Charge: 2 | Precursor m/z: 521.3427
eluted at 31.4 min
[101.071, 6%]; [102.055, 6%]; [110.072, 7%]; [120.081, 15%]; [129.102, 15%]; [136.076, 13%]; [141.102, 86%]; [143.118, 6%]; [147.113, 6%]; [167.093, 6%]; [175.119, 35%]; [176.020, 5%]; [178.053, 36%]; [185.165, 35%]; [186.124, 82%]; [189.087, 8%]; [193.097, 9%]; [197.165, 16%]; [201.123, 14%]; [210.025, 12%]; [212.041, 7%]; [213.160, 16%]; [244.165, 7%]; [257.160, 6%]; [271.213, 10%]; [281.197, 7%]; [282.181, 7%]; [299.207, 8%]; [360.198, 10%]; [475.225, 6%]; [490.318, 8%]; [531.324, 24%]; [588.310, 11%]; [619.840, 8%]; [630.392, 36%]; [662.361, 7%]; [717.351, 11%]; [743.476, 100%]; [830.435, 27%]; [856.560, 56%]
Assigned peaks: 175.119 = y1 | 531.324 = y5 | 630.392 = y6 | 743.476 = y7 | 856.560 = y8 | 186.124 = b1 | 299.207 = b2 | 257.160 = y2-NH3 | 281.197 = b2-H2O | 282.181 = b2-NH3 | 271.213 = a2 | 185.165 = internal-LV-CO | 213.160 = internal-LV
Candidate peptides: {"[Carbamidomethyl]-KLLVSGLVR": "65%", "K[Carbamidomethyl]LLVSGLVR": "25%"}
These differ only in where the modification sits.

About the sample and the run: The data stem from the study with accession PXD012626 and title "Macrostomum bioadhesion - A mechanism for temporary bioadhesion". The sample was sourced from Macrostomum lignano. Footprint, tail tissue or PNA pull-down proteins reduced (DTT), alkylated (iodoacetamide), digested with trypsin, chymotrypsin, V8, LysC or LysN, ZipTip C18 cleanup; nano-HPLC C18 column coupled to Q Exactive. Experimental condition: strain: DV1; material: adhesive footprints. For digestion, trypsin was used. MS/MS on Q Exactive, fragmentation by HCD.